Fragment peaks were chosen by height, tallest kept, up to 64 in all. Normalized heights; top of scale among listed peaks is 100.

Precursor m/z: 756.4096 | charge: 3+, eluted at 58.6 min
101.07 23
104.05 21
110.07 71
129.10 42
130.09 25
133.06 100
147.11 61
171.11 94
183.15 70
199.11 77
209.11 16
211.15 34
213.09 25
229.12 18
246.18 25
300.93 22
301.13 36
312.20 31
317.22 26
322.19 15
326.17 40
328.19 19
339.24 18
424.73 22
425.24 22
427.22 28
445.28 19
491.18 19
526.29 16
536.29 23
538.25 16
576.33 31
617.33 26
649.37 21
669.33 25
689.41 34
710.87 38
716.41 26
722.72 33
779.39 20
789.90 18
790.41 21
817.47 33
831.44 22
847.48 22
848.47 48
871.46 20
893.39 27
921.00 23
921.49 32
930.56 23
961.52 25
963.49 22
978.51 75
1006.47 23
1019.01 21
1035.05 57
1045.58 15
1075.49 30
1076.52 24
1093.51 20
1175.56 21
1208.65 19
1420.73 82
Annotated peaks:
m/z 147.11: y1 +K
m/z 246.18: y2 +V
m/z 317.22: y3 +A
m/z 445.28: y4 +Q
m/z 576.33: y5 +M
m/z 689.41: y6 +L
m/z 817.47: y7 +Q
m/z 930.56: y8 +I
m/z 1045.58: y9 +D
m/z 1208.65: y10 +Y
m/z 1420.73: y12 +PD
m/z 710.87: y12 2+
m/z 779.39: y13 2+ +H
m/z 871.46: y15 2+ +IA
m/z 921.00: y16 2+ +V
m/z 978.51: y17 2+ +D
m/z 1035.05: y18 2+ +L
m/z 722.72: y19 3+ +P
m/z 199.11: b2 +TP
m/z 312.20: b3 +L
m/z 427.22: b4 +D
m/z 526.29: b5 +V
m/z 847.48: b8 +IAH
m/z 669.33: b12 2+
m/z 789.90: b14 2+ +IQ
m/z 129.10: y1-H2O
m/z 130.09: y1-NH3
m/z 171.11: a2
m/z 183.15: internal PL-CO
m/z 209.11: internal AH
m/z 211.15: internal PL
m/z 213.09: internal PD
m/z 229.12: internal LD
m/z 322.19: internal IAH
m/z 326.17: internal PLD
m/z 328.19: internal LDV
m/z 425.24: internal PLDV
m/z 491.18: internal PDYD
m/z 101.07: Q immonium
m/z 104.05: M immonium
m/z 110.07: H immonium
m/z 790.41: b14 2+ isotope
m/z 921.49: y16 2+ isotope
Candidates, best first:
1. TPLDVIAHPDYDIQLMQAVK: 99%
Chemical formula: C102H163N25O31S
Theoretical neutral mass: 2266.1668 Da
Precursor error: +17.7 ppm
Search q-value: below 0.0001
Precursor neutral mass: 2266.207 Da
Residues the ladder does not order: I6-A7, P9-D10

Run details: The sample: material: bacterial cells; medium: meat simulation medium; time: exponential growth phase. Protease for the digest: trypsin. Spectra were recorded on Q Exactive HF-X using HCD fragmentation.